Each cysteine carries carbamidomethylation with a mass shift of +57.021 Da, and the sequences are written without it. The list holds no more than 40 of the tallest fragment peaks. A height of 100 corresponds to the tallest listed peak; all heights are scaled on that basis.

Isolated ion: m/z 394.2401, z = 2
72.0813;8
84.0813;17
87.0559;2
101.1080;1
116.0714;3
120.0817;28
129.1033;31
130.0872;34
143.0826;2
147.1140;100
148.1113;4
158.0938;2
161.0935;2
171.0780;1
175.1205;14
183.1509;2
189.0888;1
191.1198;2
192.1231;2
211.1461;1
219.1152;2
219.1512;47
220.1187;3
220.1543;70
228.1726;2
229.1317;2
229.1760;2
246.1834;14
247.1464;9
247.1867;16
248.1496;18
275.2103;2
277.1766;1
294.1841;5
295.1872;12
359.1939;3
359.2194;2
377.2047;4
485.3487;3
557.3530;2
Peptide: STNPIKK (0.90)
Modified residues: none; Theoretical neutral mass: 786.4600 Da; Error: +7.2 ppm; Share of listed intensity explained: 41%; Bond coverage: 4 of 6; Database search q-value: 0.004; Protein match: V0 assembly protein 1 (VOA1, P53262); Location: 257-263; Taxon: Saccharomyces cerevisiae; Precursor neutral mass: 786.466 Da; Stretches of unproven order: S1-T2, P4-I5
Interpreted peaks:
72.0813;8 = ?
84.0813;17 = imm(K-17)
87.0559;2 = imm(N)
101.1080;1 = imm(K)
116.0714;3 = ?
120.0817;28 = ?
129.1033;31 = y1-18
130.0872;34 = y1-17
143.0826;2 = ?
147.1140;100 = y1
148.1113;4 = ?
158.0938;2 = ?
161.0935;2 = a2
171.0780;1 = b2-18
175.1205;14 = ?
183.1509;2 = ?
189.0888;1 = b2
191.1198;2 = ?
192.1231;2 = ?
211.1461;1 = ?
219.1152;2 = ?
219.1512;47 = ?
220.1187;3 = ?
220.1543;70 = ?
228.1726;2 = ?
229.1317;2 = ?
229.1760;2 = ?
246.1834;14 = ?
247.1464;9 = ?
247.1867;16 = ?
248.1496;18 = ?
275.2103;2 = y2
277.1766;1 = ?
294.1841;5 = ?
295.1872;12 = ?
359.1939;3 = ?
359.2194;2 = ?
377.2047;4 = ?
485.3487;3 = y4
557.3530;2 = ?

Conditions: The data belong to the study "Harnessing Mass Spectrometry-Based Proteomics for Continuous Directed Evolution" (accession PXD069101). The biological source of the sample is Saccharomyces cerevisiae. Experimental condition: method: nano C18 LC, Orbitrap Fusion DDA, label-free. Digestion protease: trypsin. The spectra were recorded with HCD fragmentation.